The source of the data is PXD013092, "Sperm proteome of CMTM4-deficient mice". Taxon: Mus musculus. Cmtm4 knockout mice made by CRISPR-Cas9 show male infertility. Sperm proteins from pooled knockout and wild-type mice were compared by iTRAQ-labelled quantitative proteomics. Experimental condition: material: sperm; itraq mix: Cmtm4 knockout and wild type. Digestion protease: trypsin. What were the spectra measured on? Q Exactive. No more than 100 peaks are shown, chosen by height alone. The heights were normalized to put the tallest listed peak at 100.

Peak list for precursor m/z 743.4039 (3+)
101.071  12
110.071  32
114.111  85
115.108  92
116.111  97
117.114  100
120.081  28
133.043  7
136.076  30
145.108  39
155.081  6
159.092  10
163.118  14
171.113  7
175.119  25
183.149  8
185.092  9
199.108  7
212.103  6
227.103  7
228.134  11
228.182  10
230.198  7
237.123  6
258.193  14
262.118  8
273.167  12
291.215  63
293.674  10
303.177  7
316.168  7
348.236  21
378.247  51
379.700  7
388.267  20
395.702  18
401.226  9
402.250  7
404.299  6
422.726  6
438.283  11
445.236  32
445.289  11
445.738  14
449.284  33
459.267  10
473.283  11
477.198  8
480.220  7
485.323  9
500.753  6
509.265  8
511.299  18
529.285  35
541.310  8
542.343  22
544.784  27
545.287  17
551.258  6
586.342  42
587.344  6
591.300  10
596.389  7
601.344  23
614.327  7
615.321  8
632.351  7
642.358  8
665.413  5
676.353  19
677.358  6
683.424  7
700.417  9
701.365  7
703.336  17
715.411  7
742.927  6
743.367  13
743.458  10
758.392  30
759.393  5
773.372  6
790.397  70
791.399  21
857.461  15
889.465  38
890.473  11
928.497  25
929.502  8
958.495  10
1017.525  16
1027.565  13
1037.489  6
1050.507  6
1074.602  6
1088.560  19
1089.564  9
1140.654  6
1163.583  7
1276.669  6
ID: [iTRAQ4plex]-QQQFNVQALVAVGDHASK[iTRAQ4plex] (0.99)
Molecular formula: C92[13C]6H158N28[15N]2O29; Calculated monoisotopic mass: 2227.1953 Da; Mass error: -2.4 ppm; Bonds covered: 17 of 17; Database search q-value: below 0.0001; From protein: Aspartate--tRNA ligase, cytoplasmic (Dars1, Q922B2); Neutral mass: 2227.190 Da
Peak assignments:
- 291.22: y1 +K[iTRAQ4plex]
- 378.25: y2 +S
- 449.28: y3 +A
- 586.34: y4 +H
- 293.67: y4²⁺
- 701.37: y5 +D
- 758.39: y6 +G
- 379.70: y6²⁺
- 857.46: y7 +V
- 928.50: y8 +A
- 1027.57: y9 +V
- 1140.65: y10 +L
- 273.17: b1 +[iTRAQ4plex]-Q
- 401.23: b2 +Q
- 529.29: b3 +Q
- 676.35: b4 +F
- 790.40: b5 +N
- 889.47: b6 +V
- 1017.53: b7 +Q
- 1088.56: b8 +A
- 773.37: b5-NH3
- 171.11: int(VA)
- 228.13: int(VQ)
- 262.12: int(FN)
- 101.07: imm. Q
- 110.07: imm. H
- 120.08: imm. F
- 145.11: cleaved tag
- 114.11: reporter
- 115.11: reporter
- 116.11: reporter
- 117.11: reporter
- 587.34: y4 M+1
- 677.36: b4 M+1
- 759.39: y6 M+1
- 791.40: b5 M+1
- 890.47: b6 M+1
- 929.50: y8 M+1
- 1089.56: b8 M+1